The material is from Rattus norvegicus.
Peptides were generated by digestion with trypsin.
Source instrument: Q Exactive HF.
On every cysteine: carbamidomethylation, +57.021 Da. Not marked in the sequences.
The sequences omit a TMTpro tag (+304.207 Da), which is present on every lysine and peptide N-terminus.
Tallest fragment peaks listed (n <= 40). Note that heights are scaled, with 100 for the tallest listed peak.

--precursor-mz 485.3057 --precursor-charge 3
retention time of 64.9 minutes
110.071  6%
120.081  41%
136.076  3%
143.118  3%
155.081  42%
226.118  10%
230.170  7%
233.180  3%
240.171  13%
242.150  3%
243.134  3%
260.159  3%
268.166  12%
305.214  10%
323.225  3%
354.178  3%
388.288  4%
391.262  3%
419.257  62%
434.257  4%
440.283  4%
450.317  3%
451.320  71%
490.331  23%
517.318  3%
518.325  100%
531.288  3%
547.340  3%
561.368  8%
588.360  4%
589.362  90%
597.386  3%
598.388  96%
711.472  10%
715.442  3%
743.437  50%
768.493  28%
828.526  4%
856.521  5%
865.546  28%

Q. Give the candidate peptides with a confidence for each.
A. {"NVAPGIFK": "99%"}

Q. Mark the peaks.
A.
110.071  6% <none>
120.081  41% <Imm-F>
136.076  3% <none>
143.118  3% <none>
155.081  42% <internal PG>
226.118  10% <internal APG>
230.170  7% <none>
233.180  3% <none>
240.171  13% <none>
242.150  3% <none>
243.134  3% <none>
260.159  3% <none>
268.166  12% <internal VAP>
305.214  10% <cleaved tag>
323.225  3% <none>
354.178  3% <none>
388.288  4% <none>
391.262  3% <a1>
419.257  62% <b1>
434.257  4% <none>
440.283  4% <none>
450.317  3% <none>
451.320  71% <y1>
490.331  23% <a2>
517.318  3% <none>
518.325  100% <b2>
531.288  3% <none>
547.340  3% <none>
561.368  8% <a3>
588.360  4% <none>
589.362  90% <b3>
597.386  3% <none>
598.388  96% <y2>
711.472  10% <y3>
715.442  3% <a5>
743.437  50% <b5>
768.493  28% <y4>
828.526  4% <a6>
856.521  5% <b6>
865.546  28% <y5>

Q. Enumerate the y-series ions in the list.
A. y1, y2, y3, y4 and y5.

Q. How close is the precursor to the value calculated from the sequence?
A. Error in ppm: +0.2 (calculated m/z 485.3056).